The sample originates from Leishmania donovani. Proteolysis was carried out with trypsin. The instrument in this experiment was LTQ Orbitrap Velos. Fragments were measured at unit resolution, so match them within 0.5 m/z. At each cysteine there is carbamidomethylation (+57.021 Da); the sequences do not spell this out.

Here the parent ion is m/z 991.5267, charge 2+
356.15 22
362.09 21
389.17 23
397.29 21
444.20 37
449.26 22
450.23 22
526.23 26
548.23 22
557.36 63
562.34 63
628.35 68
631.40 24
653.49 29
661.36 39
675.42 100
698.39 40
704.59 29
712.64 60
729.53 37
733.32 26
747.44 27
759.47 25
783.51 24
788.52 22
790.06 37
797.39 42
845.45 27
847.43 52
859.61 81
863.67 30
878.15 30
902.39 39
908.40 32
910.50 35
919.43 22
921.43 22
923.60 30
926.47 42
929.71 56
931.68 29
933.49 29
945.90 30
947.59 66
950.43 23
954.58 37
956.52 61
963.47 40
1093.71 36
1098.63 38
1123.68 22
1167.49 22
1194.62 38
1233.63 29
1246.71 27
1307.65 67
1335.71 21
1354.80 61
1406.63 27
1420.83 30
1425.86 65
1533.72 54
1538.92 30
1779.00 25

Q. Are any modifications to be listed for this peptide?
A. Yes, the peptide bears acetylation on the N-terminus.

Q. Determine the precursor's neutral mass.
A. Mass (neutral) 1981.039 Da, computed as (m/z − 1.00728) × 2.

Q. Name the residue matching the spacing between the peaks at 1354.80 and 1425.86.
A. The gap comes to 71.06. The residue that fits is alanine (A), residue mass 71.04.

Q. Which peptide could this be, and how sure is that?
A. [Acetyl]-TTAQLACTYAALILSASGK, almost certain, 99%

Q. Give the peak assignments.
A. 362.09 = y4 | 449.26 = y5 | 562.34 = y6 | 675.42 = y7 | 859.61 = y9 | 1093.71 = y11 | 1194.62 = y12 | 1354.80 = y13 | 1425.86 = y14 | 1538.92 = y15 | 444.20 = b4 | 557.36 = b5 | 628.35 = b6 | 1123.68 = b10 | 1307.65 = b12 | 1420.83 = b13 | 1533.72 = b14 | 1779.00 = b17 | 704.59 = y14-H2O++ | 788.52 = y8 or b7